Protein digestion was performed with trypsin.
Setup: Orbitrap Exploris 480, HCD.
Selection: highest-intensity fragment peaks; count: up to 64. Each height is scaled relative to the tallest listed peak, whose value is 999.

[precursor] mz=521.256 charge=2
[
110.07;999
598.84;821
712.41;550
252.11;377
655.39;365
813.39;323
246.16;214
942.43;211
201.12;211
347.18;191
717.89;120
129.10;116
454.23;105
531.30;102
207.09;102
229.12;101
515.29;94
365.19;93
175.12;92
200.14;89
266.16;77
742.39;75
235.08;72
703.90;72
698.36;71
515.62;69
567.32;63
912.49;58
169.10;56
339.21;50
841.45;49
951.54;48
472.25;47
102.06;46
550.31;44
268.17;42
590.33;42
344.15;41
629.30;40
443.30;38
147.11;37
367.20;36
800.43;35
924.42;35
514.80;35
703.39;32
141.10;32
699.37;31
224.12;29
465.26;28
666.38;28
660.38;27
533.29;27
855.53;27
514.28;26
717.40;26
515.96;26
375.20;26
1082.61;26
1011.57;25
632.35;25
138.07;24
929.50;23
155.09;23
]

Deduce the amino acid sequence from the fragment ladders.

Precursor neutral mass is 1040.497 Da (m/z 521.256, charge state 2+).

y series from the C-terminal end, starting value H2O + H+ (19.018):
y1 147.11: +128.09 = K
y3 367.20: +220.09 = a gap that may be G + Y (this step gives no order)
y4 454.23: +87.03 = S
y5 567.32: +113.09 = L/I
y6 698.36: +131.04 = M
y7 813.39: +115.03 = D
y8 942.43: +129.04 = E
Last y -> MH+ (whole peptide): 99.07 = V

b series | from N-terminus | start H+ (1.007):
b2 229.12: +228.11 = a gap that may be D + L/I, or E + V, or M + P (this step gives no order)
b3 344.15: +115.03 = D

These singly charged ions give only part of the sequence: VEDMLS[gap 220.09]K. Any L could be I.

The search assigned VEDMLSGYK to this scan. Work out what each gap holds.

Gap 220.09 -> GY (220.085)
Whole peptide: calculated 1040.485 Da, measured 1040.497.

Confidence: 99%
Annotated peaks:
102.06	E immonium
129.10	y_1-H2O
147.11	y_1
201.12	a_2
229.12	b_2
344.15	b_3
367.20	y_3
454.23	y_4
567.32	y_5
698.36	y_6
813.39	y_7
924.42	y_8-H2O
942.43	y_8
Probably mixed in: HNLPAVAVLDREAR, charge 3, m/z 520.96; its peaks: y_1 175.12, y_2 246.16, b_2 252.11, b_3 365.19, y_3 375.20, y_4 531.30, b_5 533.29, b_6 632.35